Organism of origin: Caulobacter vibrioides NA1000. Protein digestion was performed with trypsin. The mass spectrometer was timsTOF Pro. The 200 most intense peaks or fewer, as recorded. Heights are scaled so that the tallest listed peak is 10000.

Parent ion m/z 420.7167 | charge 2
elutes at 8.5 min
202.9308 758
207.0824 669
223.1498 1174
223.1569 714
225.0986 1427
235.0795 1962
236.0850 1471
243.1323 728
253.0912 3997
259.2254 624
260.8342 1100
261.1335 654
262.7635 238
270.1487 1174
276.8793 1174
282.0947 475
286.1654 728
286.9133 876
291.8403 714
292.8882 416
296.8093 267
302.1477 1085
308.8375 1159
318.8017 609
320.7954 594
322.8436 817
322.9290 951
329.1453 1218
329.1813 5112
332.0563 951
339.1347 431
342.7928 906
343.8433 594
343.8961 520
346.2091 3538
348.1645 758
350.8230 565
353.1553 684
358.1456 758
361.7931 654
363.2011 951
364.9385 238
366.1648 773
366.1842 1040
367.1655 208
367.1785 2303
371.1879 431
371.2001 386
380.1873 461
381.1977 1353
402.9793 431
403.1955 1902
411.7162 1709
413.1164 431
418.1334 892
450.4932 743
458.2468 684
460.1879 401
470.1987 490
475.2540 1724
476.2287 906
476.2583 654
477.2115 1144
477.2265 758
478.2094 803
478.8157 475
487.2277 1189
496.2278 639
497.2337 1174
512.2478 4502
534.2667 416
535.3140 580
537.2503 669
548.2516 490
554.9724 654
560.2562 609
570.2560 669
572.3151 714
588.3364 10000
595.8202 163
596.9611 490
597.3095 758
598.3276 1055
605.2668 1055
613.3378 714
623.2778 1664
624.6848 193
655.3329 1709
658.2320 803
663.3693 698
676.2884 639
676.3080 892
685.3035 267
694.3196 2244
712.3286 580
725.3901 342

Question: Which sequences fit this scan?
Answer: DHLEQAK, secure, 99%

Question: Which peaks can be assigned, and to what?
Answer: {"225.0986": "a(2)", "235.0795": "b(2)-H2O", "243.1323": "int LE", "253.0912": "b(2)", "329.1453": "int EQA", "329.1813": "y(3)-NH3", "346.2091": "y(3)", "348.1645": "b(3)-H2O", "363.2011": "y(6)^2", "366.1842": "b(3)", "411.7162": "p-H2O^2", "475.2540": "y(4)", "476.2583": "y(4) iso1", "477.2115": "b(4)-H2O", "588.3364": "y(5)", "605.2668": "b(5)-H2O", "623.2778": "b(5)", "676.3080": "b(6)-H2O", "694.3196": "b(6)", "725.3901": "y(6)"}

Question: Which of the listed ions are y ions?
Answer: y3, y4, y5 and y6.

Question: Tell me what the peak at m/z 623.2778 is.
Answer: mz=623.2778; ion=b(5); description=the first 5 residues (DHLEQ), charge 1+